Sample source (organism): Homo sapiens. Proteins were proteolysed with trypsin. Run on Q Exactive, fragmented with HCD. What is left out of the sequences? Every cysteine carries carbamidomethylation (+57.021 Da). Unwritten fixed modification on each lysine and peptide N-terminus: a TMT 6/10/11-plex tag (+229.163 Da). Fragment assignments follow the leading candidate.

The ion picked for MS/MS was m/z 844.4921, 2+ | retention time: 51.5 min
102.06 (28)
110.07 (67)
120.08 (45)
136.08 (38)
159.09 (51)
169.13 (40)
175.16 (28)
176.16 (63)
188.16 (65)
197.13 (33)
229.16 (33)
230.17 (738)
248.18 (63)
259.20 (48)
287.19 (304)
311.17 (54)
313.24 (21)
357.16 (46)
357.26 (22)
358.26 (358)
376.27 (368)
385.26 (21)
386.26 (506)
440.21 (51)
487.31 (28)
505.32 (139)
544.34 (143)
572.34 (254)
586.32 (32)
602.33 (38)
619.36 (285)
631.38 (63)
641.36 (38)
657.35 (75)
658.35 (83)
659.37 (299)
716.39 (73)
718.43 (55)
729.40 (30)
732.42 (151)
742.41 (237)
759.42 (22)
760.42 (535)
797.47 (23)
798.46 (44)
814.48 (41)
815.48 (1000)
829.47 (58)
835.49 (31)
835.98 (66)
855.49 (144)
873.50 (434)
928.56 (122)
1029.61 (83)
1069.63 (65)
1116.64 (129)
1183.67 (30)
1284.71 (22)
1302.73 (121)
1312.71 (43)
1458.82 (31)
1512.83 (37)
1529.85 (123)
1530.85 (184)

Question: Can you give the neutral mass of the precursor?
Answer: (m/z − 1.00728) × 2 = 1686.970 Da.

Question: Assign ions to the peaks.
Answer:
  376.27 y1
  505.32 y2
  619.36 y3
  718.43 y4
  815.48 y5
  928.56 y6
  1029.61 y7
  1116.64 y8
  1302.73 y9
  287.19 b1
  386.26 b2
  572.34 b3
  659.37 b4
  760.42 b5
  873.50 b6
  1069.63 b8
  1183.67 b9
  1312.71 b10
  487.31 y2-H2O
  602.33 y3-NH3
  797.47 y5-H2O
  798.46 y5-NH3
  1284.71 y9-H2O
  641.36 b4-H2O
  742.41 b5-H2O
  855.49 b6-H2O
  259.20 a1
  358.26 a2
  544.34 a3
  631.38 a4
  732.42 a5
  835.49 precursor-H2O(2+)
  835.98 precursor-NH3(2+)
  169.13 int(PV-CO)
  197.13 int(PV)
  311.17 int(PVN)
  440.21 int(PVNE)
  102.06 immonium E
  159.09 immonium W
  230.17 tag ion

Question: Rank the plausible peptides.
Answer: GVWSTLPVNEK
Estimated confidence: 99%